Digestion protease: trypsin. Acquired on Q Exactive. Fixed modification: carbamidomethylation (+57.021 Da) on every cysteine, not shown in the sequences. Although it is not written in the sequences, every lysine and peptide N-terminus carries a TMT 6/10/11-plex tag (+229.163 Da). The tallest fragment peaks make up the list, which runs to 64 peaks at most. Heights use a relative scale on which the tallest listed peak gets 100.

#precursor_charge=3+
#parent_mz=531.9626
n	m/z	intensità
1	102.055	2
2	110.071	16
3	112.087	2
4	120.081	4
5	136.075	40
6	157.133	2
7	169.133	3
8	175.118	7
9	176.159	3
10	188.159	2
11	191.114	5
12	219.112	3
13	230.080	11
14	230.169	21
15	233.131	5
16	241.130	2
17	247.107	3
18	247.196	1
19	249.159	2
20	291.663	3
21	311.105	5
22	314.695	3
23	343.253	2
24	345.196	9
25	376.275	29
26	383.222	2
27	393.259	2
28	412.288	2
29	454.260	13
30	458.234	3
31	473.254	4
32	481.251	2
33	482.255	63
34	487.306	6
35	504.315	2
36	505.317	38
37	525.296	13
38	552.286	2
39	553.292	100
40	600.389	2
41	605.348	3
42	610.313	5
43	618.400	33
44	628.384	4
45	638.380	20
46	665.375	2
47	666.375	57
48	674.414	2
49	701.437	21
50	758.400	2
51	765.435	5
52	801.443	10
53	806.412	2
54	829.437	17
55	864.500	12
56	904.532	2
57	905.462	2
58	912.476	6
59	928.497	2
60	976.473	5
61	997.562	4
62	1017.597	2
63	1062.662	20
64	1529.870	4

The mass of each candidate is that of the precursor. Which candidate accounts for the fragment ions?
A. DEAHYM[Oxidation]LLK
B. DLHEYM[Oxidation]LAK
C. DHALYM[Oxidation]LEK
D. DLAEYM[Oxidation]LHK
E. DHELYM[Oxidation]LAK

DHALYM[Oxidation]LEK, option C. Match counts for b and y ions: 3 for A, 2 for B, 12 for C, 2 for D and 3 for E.

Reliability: 0.99
Peaks accounted for:
imm. E: 102.055
imm. H: 110.071
imm. Y: 136.075
cleaved tag: 230.169
int(YM[Oxidation]): 311.105
b1: 345.196
y1: 376.275
y4 2+: 383.222
a2: 454.260
b2: 482.255
y2-H2O: 487.306
y2: 505.317
a3: 525.296
b3: 553.292
y3-H2O: 600.389
y3: 618.400
a4: 638.380
b4: 666.375
y4-CH4SO: 701.437
y4: 765.435
a5: 801.443
b5: 829.437
y5-CH4SO: 864.500
b6-CH4SO: 912.476
y5: 928.497
b6: 976.473